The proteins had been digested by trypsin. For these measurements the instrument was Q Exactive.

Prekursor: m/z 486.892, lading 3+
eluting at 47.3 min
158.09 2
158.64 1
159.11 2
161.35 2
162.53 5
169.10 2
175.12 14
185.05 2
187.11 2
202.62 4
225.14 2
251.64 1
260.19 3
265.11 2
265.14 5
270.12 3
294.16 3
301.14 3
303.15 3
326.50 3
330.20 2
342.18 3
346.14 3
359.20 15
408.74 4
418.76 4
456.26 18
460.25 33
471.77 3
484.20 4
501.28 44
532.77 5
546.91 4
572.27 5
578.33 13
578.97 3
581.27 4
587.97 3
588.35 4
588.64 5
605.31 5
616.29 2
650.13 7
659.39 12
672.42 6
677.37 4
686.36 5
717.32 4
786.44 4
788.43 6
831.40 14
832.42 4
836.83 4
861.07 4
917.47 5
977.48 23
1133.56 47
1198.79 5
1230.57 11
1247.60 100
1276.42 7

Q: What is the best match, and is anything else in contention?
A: INS[Phospho]FEEAKGLDR
How sure: high

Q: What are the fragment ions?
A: 158.09 y1-17, 175.12 y1, 330.20 y6(2+), 460.25 y4, 532.77 y9(2+), 588.35 y5, 659.39 y6, 788.43 y7, 917.47 y8, 1133.56 y10-98, 1247.60 y11-98

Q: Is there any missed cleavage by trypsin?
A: Missed cleavages: 1; C-terminal to K8.

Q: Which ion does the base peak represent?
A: For m/z 1247.60, the assignment is y11-98: the last 11 residues (NSFEEAKGLDR), charge 1+ after loss of phosphoric acid.